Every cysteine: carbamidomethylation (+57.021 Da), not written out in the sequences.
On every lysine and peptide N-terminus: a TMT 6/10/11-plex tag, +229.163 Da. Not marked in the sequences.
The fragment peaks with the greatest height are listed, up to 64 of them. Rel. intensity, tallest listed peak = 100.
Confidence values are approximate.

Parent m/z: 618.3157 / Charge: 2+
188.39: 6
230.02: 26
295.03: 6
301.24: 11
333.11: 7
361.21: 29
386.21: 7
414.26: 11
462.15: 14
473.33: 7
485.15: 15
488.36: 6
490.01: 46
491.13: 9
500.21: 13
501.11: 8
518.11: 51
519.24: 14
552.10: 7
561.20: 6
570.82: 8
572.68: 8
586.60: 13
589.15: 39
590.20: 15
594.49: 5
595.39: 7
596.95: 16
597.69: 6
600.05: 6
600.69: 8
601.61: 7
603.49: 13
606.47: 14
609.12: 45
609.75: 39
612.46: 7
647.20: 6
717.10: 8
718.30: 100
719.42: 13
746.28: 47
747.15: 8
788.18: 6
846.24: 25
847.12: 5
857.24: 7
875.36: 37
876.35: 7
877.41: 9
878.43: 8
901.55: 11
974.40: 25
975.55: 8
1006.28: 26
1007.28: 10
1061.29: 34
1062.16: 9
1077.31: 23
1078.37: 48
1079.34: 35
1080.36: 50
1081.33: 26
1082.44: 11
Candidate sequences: {"MEVEQQSR": "99%"}
Elemental formula: C47[13C]4H87N14[15N]O18S
Explained intensity: 54%
Source protein: Unconventional myosin-XVIIIa (Myo18a, Q9JMH9)
Position in protein: 1393-1400
Peak annotations:
188.39: 6 <n/a>
230.02: 26 <n/a>
295.03: 6 <n/a>
301.24: 11 <n/a>
333.11: 7 <a1+>
361.21: 29 <b1+>
386.21: 7 <n/a>
414.26: 11 <n/a>
462.15: 14 <a2+>
473.33: 7 <n/a>
485.15: 15 <n/a>
488.36: 6 <n/a>
490.01: 46 <b2+>
491.13: 9 <b2+ M+1>
500.21: 13 <y4-H2O+>
501.11: 8 <n/a>
518.11: 51 <y4+>
519.24: 14 <y4+ M+1>
552.10: 7 <n/a>
561.20: 6 <a3+>
570.82: 8 <n/a>
572.68: 8 <n/a>
586.60: 13 <n/a>
589.15: 39 <b3+>
590.20: 15 <b3+ M+1>
594.49: 5 <n/a>
595.39: 7 <n/a>
596.95: 16 <n/a>
597.69: 6 <n/a>
600.05: 6 <n/a>
600.69: 8 <n/a>
601.61: 7 <n/a>
603.49: 13 <n/a>
606.47: 14 <n/a>
609.12: 45 <parent-H2O++>
609.75: 39 <n/a>
612.46: 7 <n/a>
647.20: 6 <y5+>
717.10: 8 <n/a>
718.30: 100 <b4+>
719.42: 13 <b4+ M+1>
746.28: 47 <y6+>
747.15: 8 <y6+ M+1>
788.18: 6 <n/a>
846.24: 25 <b5+>
847.12: 5 <b5+ M+1>
857.24: 7 <y7-H2O+>
875.36: 37 <y7+>
876.35: 7 <y7+ M+1>
877.41: 9 <n/a>
878.43: 8 <n/a>
901.55: 11 <n/a>
974.40: 25 <b6+>
975.55: 8 <b6+ M+1>
1006.28: 26 <n/a>
1007.28: 10 <n/a>
1061.29: 34 <b7+>
1062.16: 9 <b7+ M+1>
1077.31: 23 <n/a>
1078.37: 48 <n/a>
1079.34: 35 <n/a>
1080.36: 50 <n/a>
1081.33: 26 <n/a>
1082.44: 11 <n/a>

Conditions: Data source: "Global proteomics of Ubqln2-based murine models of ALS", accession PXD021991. The study's record names Homo sapiens and Mus musculus. enzyme=trypsin. The method of fragmentation was CID. Fragment tolerance: 0.5 m/z.